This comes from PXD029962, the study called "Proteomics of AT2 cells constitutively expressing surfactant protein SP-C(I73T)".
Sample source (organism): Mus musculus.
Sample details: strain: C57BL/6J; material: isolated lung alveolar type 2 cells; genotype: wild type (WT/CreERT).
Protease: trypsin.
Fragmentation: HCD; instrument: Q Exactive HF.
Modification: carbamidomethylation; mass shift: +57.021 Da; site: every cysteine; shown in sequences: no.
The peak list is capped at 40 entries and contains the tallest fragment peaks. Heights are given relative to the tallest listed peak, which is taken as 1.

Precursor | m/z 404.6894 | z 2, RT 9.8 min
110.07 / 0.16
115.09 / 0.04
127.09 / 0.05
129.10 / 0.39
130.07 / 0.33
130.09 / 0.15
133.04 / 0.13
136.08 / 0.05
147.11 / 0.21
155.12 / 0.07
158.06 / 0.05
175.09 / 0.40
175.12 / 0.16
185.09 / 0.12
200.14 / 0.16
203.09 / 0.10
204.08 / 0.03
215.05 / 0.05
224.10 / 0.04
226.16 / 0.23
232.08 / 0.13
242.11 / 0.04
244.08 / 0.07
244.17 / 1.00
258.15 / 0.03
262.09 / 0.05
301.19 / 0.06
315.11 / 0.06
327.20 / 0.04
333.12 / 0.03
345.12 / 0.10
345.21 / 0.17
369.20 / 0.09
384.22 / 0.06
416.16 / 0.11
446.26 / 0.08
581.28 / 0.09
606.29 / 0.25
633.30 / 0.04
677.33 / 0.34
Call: MACTTPK
Chance of being right: 0.99
Molecular formula: C32H57N9O11S2; Calculated monoisotopic mass: 807.3619 Da; Precursor mass error: +2.9 ppm; Cleavages seen: 6 of 6; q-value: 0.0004; Precursor neutral mass: 807.364 Da
Fragment ions:
110.07 / 0.16 "unknown"
115.09 / 0.04 "unknown"
127.09 / 0.05 "unknown"
129.10 / 0.39 "y1-18"
130.07 / 0.33 "unknown"
130.09 / 0.15 "y1-17"
133.04 / 0.13 "imm(C(cam))"
136.08 / 0.05 "unknown"
147.11 / 0.21 "y1"
155.12 / 0.07 "unknown"
158.06 / 0.05 "unknown"
175.09 / 0.40 "a2"
175.12 / 0.16 "unknown"
185.09 / 0.12 "unknown"
200.14 / 0.16 "unknown"
203.09 / 0.10 "b2"
204.08 / 0.03 "internal AC-28"
215.05 / 0.05 "unknown"
224.10 / 0.04 "unknown"
226.16 / 0.23 "y2-18"
232.08 / 0.13 "internal AC"
242.11 / 0.04 "unknown"
244.08 / 0.07 "internal CT-18"
244.17 / 1.00 "y2"
258.15 / 0.03 "unknown"
262.09 / 0.05 "internal CT"
301.19 / 0.06 "unknown"
315.11 / 0.06 "internal ACT-18"
327.20 / 0.04 "y3-18"
333.12 / 0.03 "internal ACT"
345.12 / 0.10 "unknown"
345.21 / 0.17 "y3"
369.20 / 0.09 "unknown"
384.22 / 0.06 "unknown"
416.16 / 0.11 "unknown"
446.26 / 0.08 "y4"
581.28 / 0.09 "unknown"
606.29 / 0.25 "y5"
633.30 / 0.04 "unknown"
677.33 / 0.34 "y6"